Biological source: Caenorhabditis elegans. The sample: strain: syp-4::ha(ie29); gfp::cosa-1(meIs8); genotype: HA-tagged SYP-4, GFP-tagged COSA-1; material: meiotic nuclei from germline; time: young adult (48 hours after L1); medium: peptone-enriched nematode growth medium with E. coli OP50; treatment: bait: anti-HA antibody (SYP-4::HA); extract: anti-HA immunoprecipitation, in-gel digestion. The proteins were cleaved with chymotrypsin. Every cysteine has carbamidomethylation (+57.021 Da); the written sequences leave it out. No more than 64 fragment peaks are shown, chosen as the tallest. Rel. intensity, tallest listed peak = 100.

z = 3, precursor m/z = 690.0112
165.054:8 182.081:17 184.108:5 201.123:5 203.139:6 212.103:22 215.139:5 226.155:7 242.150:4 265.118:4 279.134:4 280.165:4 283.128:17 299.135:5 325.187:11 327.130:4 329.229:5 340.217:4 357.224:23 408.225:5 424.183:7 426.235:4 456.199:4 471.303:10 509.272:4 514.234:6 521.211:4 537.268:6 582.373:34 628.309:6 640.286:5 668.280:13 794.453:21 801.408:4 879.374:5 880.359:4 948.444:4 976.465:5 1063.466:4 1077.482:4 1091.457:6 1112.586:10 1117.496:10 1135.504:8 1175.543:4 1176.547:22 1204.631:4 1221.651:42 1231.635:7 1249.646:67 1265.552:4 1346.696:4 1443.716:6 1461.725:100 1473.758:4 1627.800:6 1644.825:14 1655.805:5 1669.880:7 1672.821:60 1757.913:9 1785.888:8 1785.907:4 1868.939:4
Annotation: y1 +Y 182.08, y2 +T 283.13, b3 +RTV 357.22, b5 +PK 582.37, b6++ +P 340.22, b7 +D 794.45, b11 1112.59, b12 +H 1249.65, b13 +P 1346.70, b14 +D 1461.73, b16 +PN 1672.82, b17 +L 1785.91, y2-H2O 265.12, b12-H2O 1231.64, b14-H2O 1443.72, b16-NH3 1655.81, b18-H2O 1868.94, a3 329.23, a12 1221.65, a16 1644.83, a17 1757.91, internal PN-CO 184.11, internal TV 201.12, internal PN 212.10, internal LT 215.14, internal PK 226.16, internal PNL 325.19, internal DPN 327.13, internal PDPN 424.18, internal PNLT 426.24, internal PDPNL 537.27
Best candidate: RTVPKPDFGGGHPDPNLTY [near certain]
Modified residues: none | Elemental formula: C93H138N26O28 | Bond coverage: 11 of 18 | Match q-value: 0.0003 | Taxon: Caenorhabditis elegans | Neutral mass: 2067.012 Da | Order taken from the database: R1-V3, P4-K5, F8-G11, P15-N16